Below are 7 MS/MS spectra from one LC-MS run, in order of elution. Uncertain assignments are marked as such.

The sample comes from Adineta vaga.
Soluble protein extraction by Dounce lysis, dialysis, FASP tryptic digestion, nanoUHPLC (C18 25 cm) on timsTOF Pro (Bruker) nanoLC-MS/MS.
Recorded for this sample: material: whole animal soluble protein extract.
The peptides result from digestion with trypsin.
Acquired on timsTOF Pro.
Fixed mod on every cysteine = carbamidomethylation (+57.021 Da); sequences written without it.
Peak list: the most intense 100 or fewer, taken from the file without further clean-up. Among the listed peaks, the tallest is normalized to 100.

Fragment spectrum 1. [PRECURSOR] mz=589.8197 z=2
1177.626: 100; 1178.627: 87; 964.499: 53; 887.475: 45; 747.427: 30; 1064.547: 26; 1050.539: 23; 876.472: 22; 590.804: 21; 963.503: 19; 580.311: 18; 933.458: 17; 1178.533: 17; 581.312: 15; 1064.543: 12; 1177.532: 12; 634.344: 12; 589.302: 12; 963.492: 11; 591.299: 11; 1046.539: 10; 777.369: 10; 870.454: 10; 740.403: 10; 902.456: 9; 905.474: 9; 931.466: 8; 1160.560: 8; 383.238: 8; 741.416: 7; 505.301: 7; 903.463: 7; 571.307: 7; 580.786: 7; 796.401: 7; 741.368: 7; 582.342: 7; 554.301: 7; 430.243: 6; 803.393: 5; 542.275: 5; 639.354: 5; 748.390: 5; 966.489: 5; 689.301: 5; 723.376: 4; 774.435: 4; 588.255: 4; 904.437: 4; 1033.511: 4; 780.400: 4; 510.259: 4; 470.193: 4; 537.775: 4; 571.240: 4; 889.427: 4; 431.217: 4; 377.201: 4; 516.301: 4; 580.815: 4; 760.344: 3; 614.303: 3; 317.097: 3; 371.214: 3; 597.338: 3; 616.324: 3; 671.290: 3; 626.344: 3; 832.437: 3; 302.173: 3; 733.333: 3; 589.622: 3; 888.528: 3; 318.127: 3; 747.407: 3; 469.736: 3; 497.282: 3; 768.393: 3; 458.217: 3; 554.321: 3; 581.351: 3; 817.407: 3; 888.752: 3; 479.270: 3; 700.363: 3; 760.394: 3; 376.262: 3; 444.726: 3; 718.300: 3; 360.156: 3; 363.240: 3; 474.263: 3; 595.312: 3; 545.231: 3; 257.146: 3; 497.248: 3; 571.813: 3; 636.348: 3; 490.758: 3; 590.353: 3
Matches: {"KYFSVGNHVK": 0.90}
Precursor error: +0.4 ppm
Ions assigned: y3 (383.24) | y4 (497.28) | y5 (554.30) | y7 (740.40) | y8 (887.48) | y9 (1050.54) | b7 (796.40) | b8 (933.46) | y4-H2O (479.27) | y6-NH3 (636.35) | y7-NH3 (723.38) | y8-NH3 (870.45) | y9-NH3 (1033.51) | precursor (1178.63)

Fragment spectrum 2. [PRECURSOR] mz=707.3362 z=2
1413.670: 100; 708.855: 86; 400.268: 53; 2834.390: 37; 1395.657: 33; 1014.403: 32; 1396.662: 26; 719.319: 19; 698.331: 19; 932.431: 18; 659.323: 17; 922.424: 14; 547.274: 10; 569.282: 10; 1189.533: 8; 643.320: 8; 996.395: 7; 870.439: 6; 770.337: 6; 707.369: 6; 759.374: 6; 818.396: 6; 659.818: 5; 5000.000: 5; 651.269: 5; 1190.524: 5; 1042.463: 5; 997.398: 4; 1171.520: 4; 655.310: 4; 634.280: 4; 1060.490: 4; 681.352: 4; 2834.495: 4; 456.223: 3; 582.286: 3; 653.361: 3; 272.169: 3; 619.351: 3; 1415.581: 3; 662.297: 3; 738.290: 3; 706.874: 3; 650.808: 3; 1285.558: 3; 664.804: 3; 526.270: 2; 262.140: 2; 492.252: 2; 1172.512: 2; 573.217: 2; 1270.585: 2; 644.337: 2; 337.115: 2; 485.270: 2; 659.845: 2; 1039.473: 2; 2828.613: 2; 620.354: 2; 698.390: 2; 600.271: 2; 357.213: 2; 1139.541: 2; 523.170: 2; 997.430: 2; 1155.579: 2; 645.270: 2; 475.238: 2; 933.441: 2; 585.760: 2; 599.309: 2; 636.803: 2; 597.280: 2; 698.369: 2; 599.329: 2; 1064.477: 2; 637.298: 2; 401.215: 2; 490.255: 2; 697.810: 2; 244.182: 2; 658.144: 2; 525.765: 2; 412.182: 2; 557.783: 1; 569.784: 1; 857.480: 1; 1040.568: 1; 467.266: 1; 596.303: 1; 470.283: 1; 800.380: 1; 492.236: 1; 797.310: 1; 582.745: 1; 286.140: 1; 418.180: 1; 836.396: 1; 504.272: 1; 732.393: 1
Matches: {"EFSKYDEDPRK": 0.99}
Precursor error: +0.5 ppm
Ions assigned: y3 (400.27) | y5 (644.34) | y6 (759.37) | y7 (922.42) | y8++ (525.77) | y9++ (569.28) | b4 (492.25) | b5 (655.31) | b6 (770.34) | b8 (1014.40) | b10++ (634.28) | b8-H2O (996.40) | precursor-H2O++ (698.33) | precursor (1413.67) | YDED internal (523.17) | FSKY internal (526.27) | y9++ 13C (569.78) | b8-H2O 13C (997.40)

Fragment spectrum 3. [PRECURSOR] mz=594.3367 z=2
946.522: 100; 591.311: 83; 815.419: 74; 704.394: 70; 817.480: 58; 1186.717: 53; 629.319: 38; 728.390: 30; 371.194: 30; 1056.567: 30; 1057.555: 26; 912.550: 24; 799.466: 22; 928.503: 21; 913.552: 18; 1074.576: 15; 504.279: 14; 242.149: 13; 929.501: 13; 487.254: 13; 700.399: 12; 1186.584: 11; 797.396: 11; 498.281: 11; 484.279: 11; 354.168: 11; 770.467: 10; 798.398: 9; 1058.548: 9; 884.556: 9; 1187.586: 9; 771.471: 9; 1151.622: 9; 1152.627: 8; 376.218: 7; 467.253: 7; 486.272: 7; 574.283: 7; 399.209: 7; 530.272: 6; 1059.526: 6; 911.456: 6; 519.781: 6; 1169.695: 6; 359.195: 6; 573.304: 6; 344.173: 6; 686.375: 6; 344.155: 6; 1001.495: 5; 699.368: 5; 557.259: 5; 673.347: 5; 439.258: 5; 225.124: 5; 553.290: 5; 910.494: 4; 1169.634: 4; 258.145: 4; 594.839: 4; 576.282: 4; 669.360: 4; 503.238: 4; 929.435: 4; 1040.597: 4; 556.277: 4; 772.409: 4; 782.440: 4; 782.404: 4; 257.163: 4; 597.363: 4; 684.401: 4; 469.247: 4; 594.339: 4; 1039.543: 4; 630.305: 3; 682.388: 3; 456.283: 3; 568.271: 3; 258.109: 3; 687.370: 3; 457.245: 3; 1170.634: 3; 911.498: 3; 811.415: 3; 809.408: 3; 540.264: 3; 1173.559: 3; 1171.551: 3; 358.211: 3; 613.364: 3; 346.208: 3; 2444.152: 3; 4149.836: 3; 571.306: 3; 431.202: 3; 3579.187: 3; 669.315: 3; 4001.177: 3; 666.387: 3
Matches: {"LQELLSTVER": 0.70}
Ions assigned: y4 (504.28) | y5 (591.31) | y6 (704.39) | y7 (817.48) | y8 (946.52) | y9 (1074.58) | b2 (242.15) | b3 (371.19) | b4 (484.28) | b5 (597.36) | b6 (684.40) | y4-H2O (486.27) | y4-NH3 (487.25) | y5-H2O (573.30) | y5-NH3 (574.28) | y7-H2O (799.47) | y8-H2O (928.50) | y9-H2O (1056.57) | y9-NH3 (1057.56) | b2-NH3 (225.12) | b3-NH3 (354.17) | b4-NH3 (467.25) | b6-H2O (666.39) | a4 (456.28) | precursor++ (594.34) | QE internal (258.11) | precursor++ 13C (594.84) | y8-H2O 13C (929.50)
Another precursor seems to contribute: GAGWSVMVSHR, 2+, precursor 593.79. Ions: y3 (399.21) | y4 (498.28) | y5 (629.32) | y6 (728.39) | y7 (815.42) | y8 (1001.50)

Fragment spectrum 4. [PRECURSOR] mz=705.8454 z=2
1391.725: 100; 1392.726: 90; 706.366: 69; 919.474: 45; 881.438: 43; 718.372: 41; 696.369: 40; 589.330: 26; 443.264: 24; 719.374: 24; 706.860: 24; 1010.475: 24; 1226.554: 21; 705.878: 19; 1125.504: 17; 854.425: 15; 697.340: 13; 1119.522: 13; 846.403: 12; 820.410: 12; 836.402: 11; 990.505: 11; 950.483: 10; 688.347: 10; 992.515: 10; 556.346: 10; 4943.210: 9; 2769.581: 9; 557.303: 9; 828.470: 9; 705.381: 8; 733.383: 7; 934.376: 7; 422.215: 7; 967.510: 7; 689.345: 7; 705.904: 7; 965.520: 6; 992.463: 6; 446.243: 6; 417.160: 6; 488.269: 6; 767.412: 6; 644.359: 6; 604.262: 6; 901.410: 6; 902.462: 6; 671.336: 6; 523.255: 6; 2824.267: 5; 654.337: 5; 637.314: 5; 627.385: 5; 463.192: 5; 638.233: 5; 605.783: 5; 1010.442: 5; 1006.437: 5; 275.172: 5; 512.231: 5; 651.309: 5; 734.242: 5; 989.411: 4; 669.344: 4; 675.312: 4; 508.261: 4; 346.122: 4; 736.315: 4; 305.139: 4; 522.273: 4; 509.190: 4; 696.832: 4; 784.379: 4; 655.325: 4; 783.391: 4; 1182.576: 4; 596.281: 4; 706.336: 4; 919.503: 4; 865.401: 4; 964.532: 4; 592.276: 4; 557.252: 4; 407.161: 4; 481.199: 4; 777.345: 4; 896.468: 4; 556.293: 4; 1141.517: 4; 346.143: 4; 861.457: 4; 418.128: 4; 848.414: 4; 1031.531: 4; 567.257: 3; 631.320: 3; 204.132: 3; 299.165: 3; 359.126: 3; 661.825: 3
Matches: {"ALTDEYETNVQK": 0.99}
Precursor error: +6.2 ppm
Ions assigned: y2 (275.17) | y5 (589.33) | y6 (718.37) | y7 (881.44) | y8 (1010.48) | y9 (1125.50) | y10 (1226.55) | y8-H2O (992.46) | b5-H2O (512.23) | precursor-H2O++ (696.83) | TDE internal (346.12) | TDEY internal (509.19) | y6 13C (719.37)

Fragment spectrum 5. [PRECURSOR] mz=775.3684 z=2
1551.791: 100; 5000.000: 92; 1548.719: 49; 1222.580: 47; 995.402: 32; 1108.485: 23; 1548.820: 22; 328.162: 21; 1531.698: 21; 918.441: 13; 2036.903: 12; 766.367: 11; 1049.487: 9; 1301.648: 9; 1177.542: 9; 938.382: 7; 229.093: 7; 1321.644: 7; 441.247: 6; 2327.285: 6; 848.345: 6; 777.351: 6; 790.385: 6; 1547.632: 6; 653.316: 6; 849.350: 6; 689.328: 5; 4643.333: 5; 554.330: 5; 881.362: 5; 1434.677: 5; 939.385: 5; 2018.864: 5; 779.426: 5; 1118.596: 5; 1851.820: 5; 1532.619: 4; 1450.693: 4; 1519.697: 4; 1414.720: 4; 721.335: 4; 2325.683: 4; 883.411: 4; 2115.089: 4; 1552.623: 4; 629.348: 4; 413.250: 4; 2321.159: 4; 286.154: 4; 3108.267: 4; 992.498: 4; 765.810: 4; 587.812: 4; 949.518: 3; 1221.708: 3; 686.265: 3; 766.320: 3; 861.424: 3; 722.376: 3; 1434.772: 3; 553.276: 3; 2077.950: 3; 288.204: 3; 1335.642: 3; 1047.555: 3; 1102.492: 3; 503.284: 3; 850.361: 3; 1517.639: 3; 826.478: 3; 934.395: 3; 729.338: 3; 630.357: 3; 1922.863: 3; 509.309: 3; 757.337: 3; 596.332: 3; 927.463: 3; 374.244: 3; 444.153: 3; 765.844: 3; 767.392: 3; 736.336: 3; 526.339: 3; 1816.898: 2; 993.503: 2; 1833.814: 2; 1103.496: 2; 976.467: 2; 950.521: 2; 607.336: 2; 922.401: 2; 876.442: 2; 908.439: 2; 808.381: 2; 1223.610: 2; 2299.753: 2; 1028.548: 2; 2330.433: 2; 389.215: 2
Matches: {"NNVPDCAYIELNK": 0.80}
Ions assigned: y3 (374.24) | y4 (503.28) | y6 (779.43) | y10 (1222.58) | y11 (1321.64) | b2 (229.09) | b3 (328.16) | y8-H2O (992.50) | y9-NH3 (1108.49) | precursor-H2O++ (766.37) | y8-H2O 13C (993.50)
Another precursor seems to contribute: VWNAGDEEETYSDSHTQILK, 3+, precursor 774.69. Ions: b2 (286.15) | y7 (826.48) | y16 (1851.82) | y17 (1922.86) | y18 (2036.90)

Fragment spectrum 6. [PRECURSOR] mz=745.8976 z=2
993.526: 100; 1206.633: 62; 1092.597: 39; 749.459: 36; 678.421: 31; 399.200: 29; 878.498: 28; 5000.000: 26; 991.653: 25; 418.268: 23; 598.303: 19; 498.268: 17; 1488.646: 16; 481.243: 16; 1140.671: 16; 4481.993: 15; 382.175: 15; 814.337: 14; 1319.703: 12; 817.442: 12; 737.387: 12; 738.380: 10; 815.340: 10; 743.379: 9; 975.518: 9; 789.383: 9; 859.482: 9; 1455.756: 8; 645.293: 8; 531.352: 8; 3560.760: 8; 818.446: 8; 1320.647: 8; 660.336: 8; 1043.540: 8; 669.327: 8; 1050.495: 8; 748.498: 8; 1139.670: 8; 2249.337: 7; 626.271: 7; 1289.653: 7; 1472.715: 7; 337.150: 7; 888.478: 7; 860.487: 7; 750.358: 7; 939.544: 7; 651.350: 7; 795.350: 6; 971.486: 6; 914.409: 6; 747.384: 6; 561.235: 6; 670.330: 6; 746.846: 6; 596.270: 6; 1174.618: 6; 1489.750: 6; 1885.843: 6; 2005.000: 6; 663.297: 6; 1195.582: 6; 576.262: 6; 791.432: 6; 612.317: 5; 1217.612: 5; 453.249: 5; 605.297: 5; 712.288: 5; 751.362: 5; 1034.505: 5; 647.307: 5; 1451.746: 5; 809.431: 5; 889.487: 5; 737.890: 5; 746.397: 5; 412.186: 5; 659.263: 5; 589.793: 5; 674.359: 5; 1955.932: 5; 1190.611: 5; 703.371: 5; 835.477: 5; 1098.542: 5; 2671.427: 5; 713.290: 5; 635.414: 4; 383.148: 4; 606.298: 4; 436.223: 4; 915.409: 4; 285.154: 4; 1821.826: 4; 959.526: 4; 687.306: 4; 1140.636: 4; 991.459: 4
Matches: {"GNINVDEAFLSLAK": 0.99}
Precursor error: +2.0 ppm
Ions assigned: y4 (418.27) | y5 (531.35) | y6 (678.42) | y7 (749.46) | y8 (878.50) | y9 (993.53) | y10 (1092.60) | y11 (1206.63) | b3 (285.15) | b4 (399.20) | b5 (498.27) | y9-H2O (975.52) | b4-NH3 (382.18) | b5-NH3 (481.24) | b6-NH3 (596.27) | precursor-NH3++ (737.39) | precursor-NH3++ 13C (737.89)

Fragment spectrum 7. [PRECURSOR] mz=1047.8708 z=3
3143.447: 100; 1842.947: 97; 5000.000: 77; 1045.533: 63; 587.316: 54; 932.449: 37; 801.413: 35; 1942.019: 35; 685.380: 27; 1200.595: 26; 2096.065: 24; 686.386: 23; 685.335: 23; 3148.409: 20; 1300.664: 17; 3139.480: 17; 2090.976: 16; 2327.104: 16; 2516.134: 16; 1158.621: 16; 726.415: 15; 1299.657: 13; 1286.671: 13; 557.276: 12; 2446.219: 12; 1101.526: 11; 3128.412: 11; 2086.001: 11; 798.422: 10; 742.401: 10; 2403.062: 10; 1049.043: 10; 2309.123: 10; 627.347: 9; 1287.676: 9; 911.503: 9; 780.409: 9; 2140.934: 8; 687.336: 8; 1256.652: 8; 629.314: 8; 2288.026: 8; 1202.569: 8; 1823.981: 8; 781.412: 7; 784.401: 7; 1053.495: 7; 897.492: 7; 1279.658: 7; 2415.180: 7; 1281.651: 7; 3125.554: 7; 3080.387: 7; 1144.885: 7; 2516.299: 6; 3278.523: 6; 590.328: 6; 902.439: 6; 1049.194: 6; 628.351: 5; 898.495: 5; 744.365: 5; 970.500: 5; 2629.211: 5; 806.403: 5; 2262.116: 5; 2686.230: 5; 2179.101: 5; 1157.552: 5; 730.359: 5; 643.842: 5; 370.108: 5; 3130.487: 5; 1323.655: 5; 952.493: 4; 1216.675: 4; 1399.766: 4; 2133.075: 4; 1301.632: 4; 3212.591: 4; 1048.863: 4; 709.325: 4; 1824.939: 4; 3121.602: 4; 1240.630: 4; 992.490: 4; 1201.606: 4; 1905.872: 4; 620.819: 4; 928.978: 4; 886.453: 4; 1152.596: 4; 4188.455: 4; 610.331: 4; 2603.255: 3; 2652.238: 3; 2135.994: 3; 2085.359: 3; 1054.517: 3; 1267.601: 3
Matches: {"GQLTQVVDEMVVPQSM(ox)IQIITDVPVTER": 0.55, "GQLTQVVDEMVVPQSMIQIITDVP(ox)VTER": 0.05}
These differ only in where the modification sits.
Ions assigned (best match): y16 (1842.95) | y17 (1942.02) | b6 (627.35) | b7 (726.42) | b9 (970.50) | b10 (1101.53) | b11 (1200.60) | b12 (1299.66) | y16-H2O (1824.94) | b6-NH3 (610.33) | b12-H2O (1281.65) | b19-NH3 (2096.07) | b6 13C (628.35) | b11 13C (1201.61) | b12 13C (1300.66)